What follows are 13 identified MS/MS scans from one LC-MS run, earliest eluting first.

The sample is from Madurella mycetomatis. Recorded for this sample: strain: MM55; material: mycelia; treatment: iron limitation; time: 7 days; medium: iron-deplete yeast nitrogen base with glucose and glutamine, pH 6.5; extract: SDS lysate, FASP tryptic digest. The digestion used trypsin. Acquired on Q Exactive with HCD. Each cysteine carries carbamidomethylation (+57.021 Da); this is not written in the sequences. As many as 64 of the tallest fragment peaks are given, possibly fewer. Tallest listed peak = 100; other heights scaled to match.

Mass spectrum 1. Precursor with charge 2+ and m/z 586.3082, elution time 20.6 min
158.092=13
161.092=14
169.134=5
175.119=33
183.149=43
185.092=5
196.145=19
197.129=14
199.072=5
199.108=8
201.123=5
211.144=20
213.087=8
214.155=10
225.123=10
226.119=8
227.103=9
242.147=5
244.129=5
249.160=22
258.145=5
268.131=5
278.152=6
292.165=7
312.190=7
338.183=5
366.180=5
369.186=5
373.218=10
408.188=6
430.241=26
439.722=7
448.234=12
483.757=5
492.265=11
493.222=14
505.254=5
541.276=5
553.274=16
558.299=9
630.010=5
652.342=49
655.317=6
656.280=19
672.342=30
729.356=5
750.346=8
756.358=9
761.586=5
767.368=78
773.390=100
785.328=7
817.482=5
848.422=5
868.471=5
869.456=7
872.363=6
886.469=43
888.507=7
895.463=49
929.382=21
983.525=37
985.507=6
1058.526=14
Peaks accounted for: 158.092 y1-17, 161.092 a2, 175.119 y1, 258.145 a3, 268.131 b3-18, 312.190 int PLT, 373.218 y3, 430.241 y4, 483.757 y9-17(2+), 492.265 y9(2+), 541.276 y5-17, 558.299 y5, 655.317 y6-17, 672.342 y6, 756.358 y7-17, 773.390 y7, 868.471 y8-18, 886.469 y8, 983.525 y9
Possible identities:
1. TSPLTNQGPTR (confidence 0.99)

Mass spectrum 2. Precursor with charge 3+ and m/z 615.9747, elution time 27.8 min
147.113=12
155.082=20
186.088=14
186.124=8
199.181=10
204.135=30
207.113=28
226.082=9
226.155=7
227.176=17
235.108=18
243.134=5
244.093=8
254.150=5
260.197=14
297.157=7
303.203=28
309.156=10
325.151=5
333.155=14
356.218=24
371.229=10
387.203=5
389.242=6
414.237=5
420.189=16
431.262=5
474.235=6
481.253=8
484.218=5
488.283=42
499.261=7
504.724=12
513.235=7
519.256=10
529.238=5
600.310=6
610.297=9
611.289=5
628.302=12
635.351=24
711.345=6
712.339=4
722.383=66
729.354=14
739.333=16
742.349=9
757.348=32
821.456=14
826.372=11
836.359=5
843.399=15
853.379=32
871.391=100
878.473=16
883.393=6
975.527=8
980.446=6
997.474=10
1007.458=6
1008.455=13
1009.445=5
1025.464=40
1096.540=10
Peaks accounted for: 147.113 y1, 155.082 int PG, 186.088 int GQ, 186.124 y2-18, 204.135 y2, 207.113 int SF-28, 226.082 b2-18, 235.108 int SF, 244.093 b2, 254.150 int PGV, 303.203 y3, 325.151 b3-18, 333.155 int FGQ, 414.237 y4-17, 420.189 int SFGQ, 431.262 y4, 481.253 b4-18, 488.283 y5, 499.261 b4, 504.724 b9-17(2+), 513.235 b9(2+), 529.238 int REEN, 600.310 a5, 610.297 precursor-17(3+), 628.302 b5, 635.351 y6, 722.383 y7, 729.354 a6, 739.333 b6-18, 757.348 b6, 821.456 y8, 843.399 a7, 853.379 b7-18, 871.391 b7, 878.473 y9, 975.527 y10, 997.474 a9, 1007.458 b9-18, 1025.464 b9
Possible identities:
1. ENVREENPGVSFGQVGK (confidence 0.99)

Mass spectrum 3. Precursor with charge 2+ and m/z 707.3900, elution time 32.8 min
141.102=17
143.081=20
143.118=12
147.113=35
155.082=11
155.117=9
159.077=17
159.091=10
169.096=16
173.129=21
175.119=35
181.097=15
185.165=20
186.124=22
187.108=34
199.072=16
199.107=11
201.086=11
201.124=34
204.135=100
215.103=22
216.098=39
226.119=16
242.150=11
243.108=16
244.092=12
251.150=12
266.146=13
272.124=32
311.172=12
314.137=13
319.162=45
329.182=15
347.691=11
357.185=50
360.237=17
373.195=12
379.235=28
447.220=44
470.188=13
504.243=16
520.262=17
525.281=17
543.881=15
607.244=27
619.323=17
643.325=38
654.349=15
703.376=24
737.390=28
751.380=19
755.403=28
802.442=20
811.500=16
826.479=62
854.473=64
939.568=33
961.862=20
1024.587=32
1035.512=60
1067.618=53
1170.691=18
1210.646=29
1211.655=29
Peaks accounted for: 147.113 y1, 186.124 y2-18, 187.108 y2-17, 201.086 b2, 204.135 y2, 242.150 int IGA, 244.092 int GAD, 319.162 y3, 357.185 b3, 447.220 y5, 654.349 b6, 737.390 b7-18, 755.403 b7, 826.479 a8, 854.473 b8, 1024.587 b10, 1210.646 b12, 1211.655 b12 M+1
Possible identities:
1. [Acetyl]-ASRPTVTVIGADGK (confidence 0.99)

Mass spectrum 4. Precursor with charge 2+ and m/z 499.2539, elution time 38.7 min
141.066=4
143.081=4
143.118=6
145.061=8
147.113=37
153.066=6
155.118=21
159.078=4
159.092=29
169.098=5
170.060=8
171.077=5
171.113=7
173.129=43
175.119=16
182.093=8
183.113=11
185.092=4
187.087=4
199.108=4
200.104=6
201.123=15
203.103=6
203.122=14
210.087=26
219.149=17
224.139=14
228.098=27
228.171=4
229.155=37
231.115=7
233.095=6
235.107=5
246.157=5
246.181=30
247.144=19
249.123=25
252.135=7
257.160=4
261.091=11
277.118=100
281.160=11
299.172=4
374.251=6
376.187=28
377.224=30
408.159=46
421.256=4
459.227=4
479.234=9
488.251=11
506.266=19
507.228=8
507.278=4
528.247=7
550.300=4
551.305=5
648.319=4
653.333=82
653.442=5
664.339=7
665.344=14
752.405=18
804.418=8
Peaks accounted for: 145.061 b2, 147.113 y1, 228.098 b3-18, 228.171 y2-18, 229.155 y2-17, 246.181 y2, 376.187 int VFE, 377.224 y3, 408.159 int FEM, 488.251 y4-18, 506.266 y4, 507.228 int VFEM, 653.333 y5, 752.405 y6
Possible identities:
1. GSTVFEMVK (confidence 0.99)

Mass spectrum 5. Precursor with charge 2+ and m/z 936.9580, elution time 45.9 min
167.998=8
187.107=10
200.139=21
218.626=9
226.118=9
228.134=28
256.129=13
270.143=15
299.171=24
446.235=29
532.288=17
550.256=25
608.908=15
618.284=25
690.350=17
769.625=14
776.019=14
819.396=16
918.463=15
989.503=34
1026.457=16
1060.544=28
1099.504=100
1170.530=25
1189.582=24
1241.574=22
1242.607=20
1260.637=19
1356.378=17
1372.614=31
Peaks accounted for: 200.139 a2, 228.134 b2, 299.171 b3, 532.288 y6, 690.350 y8, 819.396 y9, 918.463 y10, 989.503 y11, 1060.544 y12, 1189.582 y13, 1242.607 y14-18
Possible identities:
1. NLAEANAEAAVESAAAGGTR (confidence 0.99)

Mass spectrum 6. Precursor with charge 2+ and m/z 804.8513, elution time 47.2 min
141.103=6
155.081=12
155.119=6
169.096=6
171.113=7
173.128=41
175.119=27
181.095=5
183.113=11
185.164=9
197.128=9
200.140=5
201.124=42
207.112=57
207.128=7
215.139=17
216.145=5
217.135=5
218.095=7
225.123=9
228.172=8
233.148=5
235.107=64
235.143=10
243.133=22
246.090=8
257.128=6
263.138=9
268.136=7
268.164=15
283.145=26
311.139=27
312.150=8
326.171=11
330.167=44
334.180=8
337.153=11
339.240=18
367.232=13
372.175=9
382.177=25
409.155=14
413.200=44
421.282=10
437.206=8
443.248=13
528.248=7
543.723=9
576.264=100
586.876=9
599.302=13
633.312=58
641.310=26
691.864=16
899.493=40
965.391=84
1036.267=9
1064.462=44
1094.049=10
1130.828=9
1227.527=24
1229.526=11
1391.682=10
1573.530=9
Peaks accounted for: 175.119 y1, 207.112 a2, 235.107 b2, 382.177 b3, 633.312 y6, 965.391 y9, 1064.462 y10, 1227.527 y11
Possible identities:
1. AYFYVCGDAANMAR (confidence 0.90)

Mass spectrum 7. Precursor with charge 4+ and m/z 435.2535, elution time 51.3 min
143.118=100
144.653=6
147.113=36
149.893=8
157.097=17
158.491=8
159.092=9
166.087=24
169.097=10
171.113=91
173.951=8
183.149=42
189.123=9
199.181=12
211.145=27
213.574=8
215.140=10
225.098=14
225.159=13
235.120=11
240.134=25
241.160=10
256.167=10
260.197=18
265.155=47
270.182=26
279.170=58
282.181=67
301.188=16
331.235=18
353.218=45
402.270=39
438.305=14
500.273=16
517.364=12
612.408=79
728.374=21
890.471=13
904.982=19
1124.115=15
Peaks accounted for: 147.113 y1, 157.097 b2, 256.167 int IAA, 260.197 y2, 270.182 b3, 282.181 int PIA, 331.235 y3, 353.218 int PIAA, 402.270 y4, 612.408 y6
Possible identities:
1. VGLEKFDLSHPIAALK (confidence 0.90)

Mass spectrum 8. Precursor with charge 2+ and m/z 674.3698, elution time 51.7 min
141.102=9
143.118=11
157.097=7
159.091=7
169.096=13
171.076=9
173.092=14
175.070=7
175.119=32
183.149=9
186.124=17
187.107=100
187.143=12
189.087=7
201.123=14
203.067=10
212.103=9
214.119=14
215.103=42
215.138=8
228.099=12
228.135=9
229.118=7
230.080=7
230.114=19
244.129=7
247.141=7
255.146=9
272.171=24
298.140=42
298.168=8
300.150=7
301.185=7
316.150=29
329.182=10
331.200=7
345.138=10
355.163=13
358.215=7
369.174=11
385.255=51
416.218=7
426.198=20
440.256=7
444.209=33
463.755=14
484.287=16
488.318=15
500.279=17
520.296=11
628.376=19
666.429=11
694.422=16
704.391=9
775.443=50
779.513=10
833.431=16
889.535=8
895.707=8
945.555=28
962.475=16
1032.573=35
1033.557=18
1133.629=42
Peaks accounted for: 171.076 int TS-18, 175.119 y1, 187.107 a2, 189.087 int TS, 201.123 int VT, 215.103 b2, 229.118 int DI, 244.129 int KD, 255.146 y2-17, 272.171 y2, 298.140 b3-18, 316.150 b3, 385.255 y3, 416.218 b8-17(2+), 500.279 y4, 628.376 y5, 775.443 y6, 945.555 y8, 1032.573 y9, 1133.629 y10
Possible identities:
1. DVTSGIFKDIPR (confidence 0.99)

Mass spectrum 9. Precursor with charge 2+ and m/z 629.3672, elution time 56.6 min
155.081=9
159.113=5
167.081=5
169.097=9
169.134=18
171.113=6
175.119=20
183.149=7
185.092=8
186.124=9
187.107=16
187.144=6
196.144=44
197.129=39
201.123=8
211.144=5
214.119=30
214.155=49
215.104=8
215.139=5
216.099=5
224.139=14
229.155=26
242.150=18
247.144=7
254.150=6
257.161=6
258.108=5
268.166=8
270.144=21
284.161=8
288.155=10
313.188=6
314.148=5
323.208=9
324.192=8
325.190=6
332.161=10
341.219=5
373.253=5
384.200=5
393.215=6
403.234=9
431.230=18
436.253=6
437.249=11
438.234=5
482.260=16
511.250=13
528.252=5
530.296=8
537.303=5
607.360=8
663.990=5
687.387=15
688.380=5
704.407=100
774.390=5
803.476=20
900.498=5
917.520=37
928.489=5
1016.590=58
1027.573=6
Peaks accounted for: 167.081 int PS-18, 169.134 int VP-28, 175.119 y1, 185.092 int PS, 186.124 int VN-28, 197.129 int VP, 214.119 int VN, 214.155 a2, 224.139 b2-18, 242.150 b2, 247.144 int FV, 257.161 y2-17, 284.161 int VPS, 313.188 int VNV, 314.148 int PSF-18, 323.208 b3-18, 324.192 b3-17, 332.161 int PSF, 341.219 b3, 373.253 y3, 431.230 int VPSF, 437.249 b4-18, 438.234 b4-17, 530.296 int PSFVV, 537.303 b5-17, 607.360 y5, 687.387 y6-17, 704.407 y6, 803.476 y7, 900.498 y8-17, 917.520 y8, 1016.590 y9
Possible identities:
1. QIVNVPSFVVR (confidence 0.99)

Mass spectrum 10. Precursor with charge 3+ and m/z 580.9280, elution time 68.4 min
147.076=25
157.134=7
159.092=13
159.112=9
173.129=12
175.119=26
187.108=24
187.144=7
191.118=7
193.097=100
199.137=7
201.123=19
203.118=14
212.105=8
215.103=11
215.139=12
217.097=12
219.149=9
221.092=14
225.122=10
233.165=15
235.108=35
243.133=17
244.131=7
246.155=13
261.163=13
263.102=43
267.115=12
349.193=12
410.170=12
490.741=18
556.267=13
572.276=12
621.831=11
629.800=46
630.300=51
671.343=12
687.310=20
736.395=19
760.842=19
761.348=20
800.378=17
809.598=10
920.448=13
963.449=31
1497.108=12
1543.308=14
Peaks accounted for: 175.119 y1, 193.097 a2, 221.092 b2, 410.170 int FDF, 490.741 y7(2+), 556.267 y8(2+), 572.276 y4-17, 629.800 y9(2+), 630.300 y9(2+) M+1, 671.343 y5-17, 687.310 y10(2+), 760.842 y11(2+), 761.348 y11(2+) M+1, 800.378 y6-17, 963.449 y7-17
Possible identities:
1. GYFDFMYEVERER (confidence 0.99)

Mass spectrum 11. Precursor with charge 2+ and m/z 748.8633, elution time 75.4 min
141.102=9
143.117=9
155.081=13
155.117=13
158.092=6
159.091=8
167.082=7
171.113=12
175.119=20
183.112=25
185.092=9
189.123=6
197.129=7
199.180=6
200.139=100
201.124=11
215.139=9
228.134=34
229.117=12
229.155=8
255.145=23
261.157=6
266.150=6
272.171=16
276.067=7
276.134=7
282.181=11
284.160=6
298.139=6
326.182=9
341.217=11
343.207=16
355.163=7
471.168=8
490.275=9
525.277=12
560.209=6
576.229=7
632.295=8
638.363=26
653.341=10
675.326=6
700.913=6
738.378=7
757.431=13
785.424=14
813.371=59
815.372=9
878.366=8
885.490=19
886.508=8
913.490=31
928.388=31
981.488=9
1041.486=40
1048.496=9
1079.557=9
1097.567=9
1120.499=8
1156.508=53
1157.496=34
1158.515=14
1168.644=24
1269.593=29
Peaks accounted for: 158.092 y1-17, 175.119 y1, 200.139 a2, 201.124 int ID-28, 228.134 b2, 229.117 int ID, 255.145 y2-17, 272.171 y2, 276.067 int DC, 326.182 y3-17, 341.217 b3, 343.207 y3, 471.168 int CYF, 490.275 y4, 653.341 y5, 813.371 y6, 928.388 y7, 1041.486 y8, 1156.508 y9, 1269.593 y10
Possible identities:
1. NLIDLDCYFAPR (confidence 0.99)

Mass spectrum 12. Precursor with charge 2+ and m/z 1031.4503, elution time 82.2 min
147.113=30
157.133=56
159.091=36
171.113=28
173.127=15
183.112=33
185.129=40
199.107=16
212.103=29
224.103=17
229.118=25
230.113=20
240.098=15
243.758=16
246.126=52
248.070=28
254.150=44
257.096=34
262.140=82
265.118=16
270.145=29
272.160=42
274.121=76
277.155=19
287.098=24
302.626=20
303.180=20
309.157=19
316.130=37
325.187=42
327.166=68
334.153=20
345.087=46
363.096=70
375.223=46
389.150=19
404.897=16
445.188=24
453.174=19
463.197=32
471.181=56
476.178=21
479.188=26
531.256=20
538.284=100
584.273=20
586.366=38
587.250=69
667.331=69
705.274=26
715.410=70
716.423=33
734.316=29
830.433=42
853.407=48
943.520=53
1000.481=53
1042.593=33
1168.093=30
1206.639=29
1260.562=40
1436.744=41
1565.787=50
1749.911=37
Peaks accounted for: 147.113 y1, 159.091 Imm-W, 246.126 a2, 262.140 y2, 274.121 b2, 309.157 int PTQ-18, 327.166 int PTQ, 345.087 int CSD-18, 363.096 int CSD, 375.223 y3, 389.150 int QME, 445.188 int EFW-18, 463.197 int EFW, 476.178 b4, 538.284 y4, 587.250 int PTQME, 667.331 y5, 734.316 int PTQMEF, 853.407 y6, 1000.481 y7, 1260.562 y9
Possible identities:
1. LCSDPTQMEFWEYLDK (confidence 0.98)

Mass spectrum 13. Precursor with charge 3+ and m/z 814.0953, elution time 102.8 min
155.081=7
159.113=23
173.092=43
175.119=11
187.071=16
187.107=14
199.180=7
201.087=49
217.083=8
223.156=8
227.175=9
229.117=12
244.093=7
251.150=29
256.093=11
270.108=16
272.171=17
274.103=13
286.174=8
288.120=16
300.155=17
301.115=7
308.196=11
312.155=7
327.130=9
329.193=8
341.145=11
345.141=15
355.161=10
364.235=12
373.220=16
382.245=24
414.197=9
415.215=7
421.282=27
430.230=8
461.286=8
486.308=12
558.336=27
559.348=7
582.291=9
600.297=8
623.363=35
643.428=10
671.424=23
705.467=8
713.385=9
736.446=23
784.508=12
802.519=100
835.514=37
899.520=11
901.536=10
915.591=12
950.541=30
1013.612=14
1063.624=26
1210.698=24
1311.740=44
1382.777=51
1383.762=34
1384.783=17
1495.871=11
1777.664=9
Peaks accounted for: 173.092 a2, 175.119 y1, 201.087 b2, 244.093 int AGD, 256.093 int GDT-18, 270.108 int GET-18, 272.171 y2, 274.103 int GDT, 286.174 a3, 288.120 int GET, 300.155 int EIG, 345.141 int TAGD, 364.235 int LHL, 373.220 y3, 486.308 y4, 623.363 y5, 736.446 y6, 835.514 y7, 950.541 y8, 1063.624 y9, 1210.698 y10, 1311.740 y11, 1382.777 y12, 1495.871 y13
Possible identities:
1. AEIGETAGDTIATFLDVLHLTPR (confidence 0.99)